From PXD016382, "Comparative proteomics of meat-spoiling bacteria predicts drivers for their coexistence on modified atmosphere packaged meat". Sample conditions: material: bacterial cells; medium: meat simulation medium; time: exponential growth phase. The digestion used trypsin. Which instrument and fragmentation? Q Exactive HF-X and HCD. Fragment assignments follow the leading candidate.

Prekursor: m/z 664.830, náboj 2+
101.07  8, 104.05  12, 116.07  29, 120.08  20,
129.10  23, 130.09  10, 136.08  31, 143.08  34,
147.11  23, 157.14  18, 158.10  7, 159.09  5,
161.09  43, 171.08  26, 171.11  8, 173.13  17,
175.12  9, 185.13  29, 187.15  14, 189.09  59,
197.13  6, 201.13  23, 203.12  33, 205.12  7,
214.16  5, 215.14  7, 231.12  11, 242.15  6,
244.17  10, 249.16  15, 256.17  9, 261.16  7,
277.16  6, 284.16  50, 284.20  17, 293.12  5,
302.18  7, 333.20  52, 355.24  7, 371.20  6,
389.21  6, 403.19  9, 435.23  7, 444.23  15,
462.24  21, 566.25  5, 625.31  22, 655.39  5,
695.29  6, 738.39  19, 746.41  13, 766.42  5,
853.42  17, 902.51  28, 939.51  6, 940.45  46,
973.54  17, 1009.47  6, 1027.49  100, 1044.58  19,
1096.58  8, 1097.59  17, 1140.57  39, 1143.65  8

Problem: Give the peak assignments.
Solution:
- y1, 147.11
- y2, 333.20
- y3, 462.24
- y4, 625.31
- y5, 738.39
- y6, 853.42
- y7, 940.45
- y8, 1027.49
- y9, 1140.57
- b2, 189.09
- b3, 302.18
- b4, 389.21
- y1-H2O, 129.10
- y1-NH3, 130.09
- y3-H2O, 444.23
- y8-H2O, 1009.47
- b2-H2O, 171.08
- b3-H2O, 284.16
- b4-H2O, 371.20
- a2, 161.09
- int LS-CO, 173.13
- int TL-CO, 187.15
- int TL-H2O, 197.13
- int LS, 201.13
- int TL, 215.14
- int LY-CO, 249.16
- int LY, 277.16
- int YE, 293.12
- int LSSD, 403.19
- imm Y, 136.08
- imm W, 159.09

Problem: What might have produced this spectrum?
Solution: STLSSDLYEWK
Posterior probability: 0.99
Next best: none found
Probably co-isolated: AIVAAGVEEVTIR, charge 2, m/z 664.39; its peaks: y1 175.12, b2 185.13, b3 284.20, b4 355.24, y6 746.41, y8 902.51, y9 973.54, y10 1044.58, y11 1143.65